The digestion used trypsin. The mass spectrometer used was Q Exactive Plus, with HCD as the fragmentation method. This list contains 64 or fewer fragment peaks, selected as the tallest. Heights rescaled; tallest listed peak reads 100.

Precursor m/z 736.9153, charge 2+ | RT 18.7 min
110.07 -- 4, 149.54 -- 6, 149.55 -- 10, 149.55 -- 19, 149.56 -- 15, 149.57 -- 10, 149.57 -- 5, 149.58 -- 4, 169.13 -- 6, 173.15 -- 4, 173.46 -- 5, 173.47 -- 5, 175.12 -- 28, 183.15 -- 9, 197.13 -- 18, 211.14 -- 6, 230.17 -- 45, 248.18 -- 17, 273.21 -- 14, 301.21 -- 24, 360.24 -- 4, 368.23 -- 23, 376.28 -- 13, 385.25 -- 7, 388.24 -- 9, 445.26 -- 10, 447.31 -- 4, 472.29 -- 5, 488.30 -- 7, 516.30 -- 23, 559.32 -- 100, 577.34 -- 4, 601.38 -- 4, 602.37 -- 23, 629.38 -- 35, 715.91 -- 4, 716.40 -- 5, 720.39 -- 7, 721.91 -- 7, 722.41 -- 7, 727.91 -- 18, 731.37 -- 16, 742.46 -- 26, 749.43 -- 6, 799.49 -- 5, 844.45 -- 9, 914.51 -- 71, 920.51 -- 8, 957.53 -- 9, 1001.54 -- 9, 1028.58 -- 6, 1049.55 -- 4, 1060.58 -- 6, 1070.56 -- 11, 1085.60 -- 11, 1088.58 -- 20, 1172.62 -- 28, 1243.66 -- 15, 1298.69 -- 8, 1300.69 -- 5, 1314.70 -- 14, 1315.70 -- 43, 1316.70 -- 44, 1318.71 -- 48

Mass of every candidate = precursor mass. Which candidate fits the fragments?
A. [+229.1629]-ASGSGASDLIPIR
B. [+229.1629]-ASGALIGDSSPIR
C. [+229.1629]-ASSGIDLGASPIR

B, which is [+229.1629]-ASGALIGDSSPIR. Per candidate, the matched b and y ions number 10 for A, 20 for B and 10 for C.

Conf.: very strong, 99%
Peak labels:
m/z 175.12: y1
m/z 183.15: int(PI-CO)
m/z 211.14: int(PI)
m/z 230.17: tag ion
m/z 273.21: a1
m/z 301.21: b1
m/z 360.24: a2
m/z 368.23: y3-NH3
m/z 385.25: y3
m/z 388.24: b2
m/z 445.26: b3
m/z 472.29: y4
m/z 488.30: a4
m/z 516.30: b4
m/z 559.32: y5
m/z 601.38: a5
m/z 629.38: b5
m/z 727.91: prec-H2O^2+
m/z 731.37: y7
m/z 742.46: b6
m/z 799.49: b7
m/z 844.45: y8
m/z 914.51: b8
m/z 957.53: y9
m/z 1001.54: b9
m/z 1028.58: y10
m/z 1060.58: a10
m/z 1070.56: b10-H2O
m/z 1085.60: y11
m/z 1088.58: b10
m/z 1172.62: y12